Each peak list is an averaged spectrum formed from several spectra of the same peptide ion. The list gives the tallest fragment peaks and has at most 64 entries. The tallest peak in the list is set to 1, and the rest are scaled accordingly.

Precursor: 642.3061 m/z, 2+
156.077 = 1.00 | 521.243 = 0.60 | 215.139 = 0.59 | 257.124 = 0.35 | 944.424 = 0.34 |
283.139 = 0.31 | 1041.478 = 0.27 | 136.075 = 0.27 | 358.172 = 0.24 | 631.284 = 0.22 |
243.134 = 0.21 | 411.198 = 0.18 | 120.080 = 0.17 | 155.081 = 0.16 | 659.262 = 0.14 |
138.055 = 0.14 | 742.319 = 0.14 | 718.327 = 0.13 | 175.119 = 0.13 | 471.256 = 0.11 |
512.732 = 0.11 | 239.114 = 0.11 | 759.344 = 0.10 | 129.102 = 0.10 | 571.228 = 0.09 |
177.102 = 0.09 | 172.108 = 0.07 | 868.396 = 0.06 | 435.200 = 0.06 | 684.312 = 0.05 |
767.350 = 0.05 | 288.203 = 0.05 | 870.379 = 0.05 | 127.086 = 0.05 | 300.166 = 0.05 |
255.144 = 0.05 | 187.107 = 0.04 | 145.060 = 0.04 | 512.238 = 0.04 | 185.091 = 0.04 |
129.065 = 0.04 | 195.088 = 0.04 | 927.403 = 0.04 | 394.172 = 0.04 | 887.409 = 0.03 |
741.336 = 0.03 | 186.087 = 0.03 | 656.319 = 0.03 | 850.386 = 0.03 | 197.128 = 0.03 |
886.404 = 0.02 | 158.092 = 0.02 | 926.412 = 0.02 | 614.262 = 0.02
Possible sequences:
  LEPGQQC[Carbamidomethyl]LTTH 99%
Monoisotopic mass: 1282.5976 Da; Share of listed intensity explained: 75%; Bonds covered: 9 of 10; Source protein: Lymphocyte antigen 6 complex locus protein G6c (LY6G6C, O95867); Location: 41-51; Taxon: Homo sapiens; Stretches of unproven order: L1-E2
Explained peaks: PG-CO internal 127.086; PG internal 155.081; y1 156.077; GQ-CO internal 158.092; GQ internal 186.087; a2 215.139; y2-H2O 239.114; b2 243.134; y2 257.124; PGQ internal 283.139; y3 358.172; PGQQ internal 411.198; y7-H2O++ 435.200; y4 471.256; y9-H2O++ 512.238; y9-NH3++ 512.732; y9++ 521.243; PGQQC[Carbamidomethyl] internal 571.228; y5 631.284; PGQQC[Carbamidomethyl]L internal 684.312; y6-H2O 741.336; y6-NH3 742.319; y6 759.344; y7-NH3 870.379; y7 887.409; y8-NH3 927.403; y8 944.424; y9 1041.478

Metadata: The sample was prepared from Homo sapiens. Spectra were acquired by HCD fragmentation.